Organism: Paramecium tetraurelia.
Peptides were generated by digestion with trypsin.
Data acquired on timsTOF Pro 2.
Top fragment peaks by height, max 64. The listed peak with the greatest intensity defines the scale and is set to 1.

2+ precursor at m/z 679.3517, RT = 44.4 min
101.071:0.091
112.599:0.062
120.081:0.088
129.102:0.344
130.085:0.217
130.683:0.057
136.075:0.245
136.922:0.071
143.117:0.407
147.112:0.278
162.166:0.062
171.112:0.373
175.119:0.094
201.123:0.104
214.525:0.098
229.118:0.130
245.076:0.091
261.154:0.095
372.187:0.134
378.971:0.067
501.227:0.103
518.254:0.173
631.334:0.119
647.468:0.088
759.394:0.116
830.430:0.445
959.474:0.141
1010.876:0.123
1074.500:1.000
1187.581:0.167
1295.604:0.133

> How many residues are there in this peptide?
12 residues.

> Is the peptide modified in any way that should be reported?
No modification to report.

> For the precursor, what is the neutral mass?
Applying (m/z − 1.00728) × 2 yields 1356.689 Da.

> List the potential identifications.
GLIDEAQLQENK
Probability correct: 99%
Also possible: none

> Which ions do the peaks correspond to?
{"147.112": "y1", "261.154": "y2", "518.254": "y4", "631.334": "y5", "759.394": "y6", "830.430": "y7", "959.474": "y8", "1074.500": "y9", "1187.581": "y10", "171.112": "b2", "129.102": "y1-H2O", "130.085": "y1-NH3", "372.187": "y3-H2O", "501.227": "y4-NH3", "143.117": "a2", "201.123": "int ID-CO", "229.118": "int ID", "245.076": "int DE", "101.071": "immonium Q"}